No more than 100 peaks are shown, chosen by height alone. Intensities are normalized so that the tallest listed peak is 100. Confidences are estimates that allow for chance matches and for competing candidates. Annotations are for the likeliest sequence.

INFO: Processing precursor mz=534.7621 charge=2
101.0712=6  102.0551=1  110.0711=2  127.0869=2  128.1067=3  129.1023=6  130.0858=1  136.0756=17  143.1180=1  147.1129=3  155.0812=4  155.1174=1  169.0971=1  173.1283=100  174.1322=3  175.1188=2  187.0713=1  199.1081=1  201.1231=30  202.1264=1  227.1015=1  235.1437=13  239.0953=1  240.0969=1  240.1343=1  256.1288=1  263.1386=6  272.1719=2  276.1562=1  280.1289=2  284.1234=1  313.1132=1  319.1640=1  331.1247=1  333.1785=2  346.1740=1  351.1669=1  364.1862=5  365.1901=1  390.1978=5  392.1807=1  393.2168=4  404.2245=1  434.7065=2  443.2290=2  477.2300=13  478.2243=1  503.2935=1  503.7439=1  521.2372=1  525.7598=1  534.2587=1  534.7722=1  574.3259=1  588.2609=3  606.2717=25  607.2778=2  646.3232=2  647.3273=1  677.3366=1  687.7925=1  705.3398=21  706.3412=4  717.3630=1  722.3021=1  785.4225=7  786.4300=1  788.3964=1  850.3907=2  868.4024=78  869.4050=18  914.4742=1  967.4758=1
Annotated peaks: 147.1129 [y1+], 276.1562 [y2+], 333.1785 [y3+], 390.1978 [y4+], 477.2300 [y5+], 606.2717 [y6+], 705.3398 [y7+], 868.4024 [y8+], 434.7065 [y8++], 967.4758 [y9+], 201.1231 [b2+], 364.1862 [b3+], 129.1023 [y1-H2O+], 130.0858 [y1-NH3+], 588.2609 [y6-H2O+], 850.3907 [y8-H2O+], 346.1740 [b3-H2O+], 173.1283 [a2+], 525.7598 [precursor-H2O++], 187.0713 [int(GE)], 235.1437 [int(VY-CO)], 263.1386 [int(VY)], 331.1247 [int(ESGG)], 392.1807 [int(YVE)], 102.0551 [immonium E], 136.0756 [immonium Y], 174.1322 [a2+ iso1], 202.1264 [b2+ iso1], 365.1901 [b3+ iso1], 607.2778 [y6+ iso1], 706.3412 [y7+ iso1], 869.4050 [y8+ iso1]
Proposed sequence: TVYVESGGEK
Confidence: 0.99
Modifications: none | Molecular formula: C46H73N11O18 | Mass error: -3.6 ppm | Intensity explained: 85% | Backbone bonds with an ion: 9 of 9 | Protein: Peptidase S15, putative (BN1205_071200, B9PQG3) | Order taken from the database: none

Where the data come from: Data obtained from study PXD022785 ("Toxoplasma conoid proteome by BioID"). Derived from Toxoplasma gondii RH. Conditions of this sample: strain: RH Δku80 TATi; material: tachyzoites; treatment: biotin; dose: 150 µM; time: 24 h; medium: ED1 medium in human foreskin fibroblasts; extract: streptavidin pulldown. The proteins had been digested by trypsin. Acquisition was done on Q Exactive.